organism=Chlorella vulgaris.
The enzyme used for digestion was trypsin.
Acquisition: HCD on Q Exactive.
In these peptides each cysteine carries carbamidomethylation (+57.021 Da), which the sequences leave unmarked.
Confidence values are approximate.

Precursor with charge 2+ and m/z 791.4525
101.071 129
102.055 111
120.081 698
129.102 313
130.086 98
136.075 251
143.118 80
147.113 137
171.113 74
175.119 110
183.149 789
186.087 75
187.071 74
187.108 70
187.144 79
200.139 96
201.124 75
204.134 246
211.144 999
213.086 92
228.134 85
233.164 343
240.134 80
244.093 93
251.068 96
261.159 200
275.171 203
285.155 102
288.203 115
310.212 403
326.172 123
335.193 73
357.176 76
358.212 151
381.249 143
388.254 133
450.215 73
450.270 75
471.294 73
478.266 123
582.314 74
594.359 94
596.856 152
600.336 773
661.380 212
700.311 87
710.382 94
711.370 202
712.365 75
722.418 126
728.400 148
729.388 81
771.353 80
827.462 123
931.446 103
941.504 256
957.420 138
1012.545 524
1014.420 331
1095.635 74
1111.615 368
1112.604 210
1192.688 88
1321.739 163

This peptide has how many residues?
Residue count: 15.

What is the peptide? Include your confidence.
LFPLVANVQPDLAGK, probability 99%

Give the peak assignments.
* 147.113 = y1
* 204.134 = y2
* 275.171 = y3
* 388.254 = y4
* 600.336 = y6
* 728.400 = y7
* 827.462 = y8
* 941.504 = y9
* 1012.545 = y10
* 1111.615 = y11
* 1321.739 = y13
* 661.380 = y13 2+
* 261.159 = b2
* 358.212 = b3
* 471.294 = b4
* 129.102 = y1-H2O
* 130.086 = y1-NH3
* 187.108 = y2-NH3
* 710.382 = y7-H2O
* 711.370 = y7-NH3
* 233.164 = a2
* 143.118 = int(VA-CO)
* 171.113 = int(VA)
* 183.149 = int(PL-CO)
* 186.087 = int(AN)
* 200.139 = int(VQ-CO)
* 211.144 = int(PL)
* 213.086 = int(PD)
* 228.134 = int(VQ)
* 285.155 = int(VAN)
* 310.212 = int(PLV)
* 326.172 = int(PDL)
* 357.176 = int(DLAG)
* 381.249 = int(PLVA)
* 594.359 = int(PLVANV)
* 101.071 = immonium Q
* 120.081 = immonium F
Apparently also in the isolation window: VDFAATTGVEGVTLGGEASYDTSK (3+), giving y3 335.193, y4 450.215, y6 700.311, y7 771.353, y9 957.420